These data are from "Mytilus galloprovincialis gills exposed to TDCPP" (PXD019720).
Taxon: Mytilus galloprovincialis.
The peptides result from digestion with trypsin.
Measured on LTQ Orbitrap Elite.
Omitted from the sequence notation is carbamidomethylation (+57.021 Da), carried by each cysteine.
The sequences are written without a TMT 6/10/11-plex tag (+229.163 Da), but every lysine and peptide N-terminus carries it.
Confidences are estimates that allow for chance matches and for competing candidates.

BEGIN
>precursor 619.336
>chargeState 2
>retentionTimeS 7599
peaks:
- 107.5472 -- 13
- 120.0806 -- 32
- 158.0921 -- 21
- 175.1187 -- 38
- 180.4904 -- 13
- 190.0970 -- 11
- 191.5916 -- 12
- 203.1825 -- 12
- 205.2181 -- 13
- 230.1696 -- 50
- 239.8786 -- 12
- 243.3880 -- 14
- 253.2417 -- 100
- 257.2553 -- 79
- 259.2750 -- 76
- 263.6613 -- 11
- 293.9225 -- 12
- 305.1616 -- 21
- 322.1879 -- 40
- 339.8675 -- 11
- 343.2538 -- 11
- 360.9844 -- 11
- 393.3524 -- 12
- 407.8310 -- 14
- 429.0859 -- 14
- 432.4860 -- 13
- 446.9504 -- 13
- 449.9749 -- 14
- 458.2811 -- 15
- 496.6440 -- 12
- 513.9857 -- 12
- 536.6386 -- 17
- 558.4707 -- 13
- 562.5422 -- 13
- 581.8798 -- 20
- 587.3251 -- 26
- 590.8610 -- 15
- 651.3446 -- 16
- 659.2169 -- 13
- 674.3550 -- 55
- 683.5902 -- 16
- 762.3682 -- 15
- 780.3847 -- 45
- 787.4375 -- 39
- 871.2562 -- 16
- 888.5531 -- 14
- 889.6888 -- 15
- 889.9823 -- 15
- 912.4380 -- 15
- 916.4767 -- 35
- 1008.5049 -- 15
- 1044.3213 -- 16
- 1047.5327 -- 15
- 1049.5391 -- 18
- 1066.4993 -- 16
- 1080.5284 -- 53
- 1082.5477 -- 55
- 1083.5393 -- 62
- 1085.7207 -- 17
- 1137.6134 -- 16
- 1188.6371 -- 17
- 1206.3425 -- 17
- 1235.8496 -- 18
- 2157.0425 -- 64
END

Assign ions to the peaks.
175.1187 → y1
322.1879 → y2
651.3446 → y5
780.3847 → y6
343.2538 → b1
458.2811 → b2
587.3251 → b3
674.3550 → b4
787.4375 → b5
916.4767 → b6
158.0921 → y1-NH3
305.1616 → y2-NH3
120.0806 → imm F
230.1696 → cleaved tag

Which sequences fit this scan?
LDESLEFR
ID confidence: almost certain

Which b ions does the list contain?
b1, b2, b3, b4, b5 and b6.

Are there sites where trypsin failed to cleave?
None present.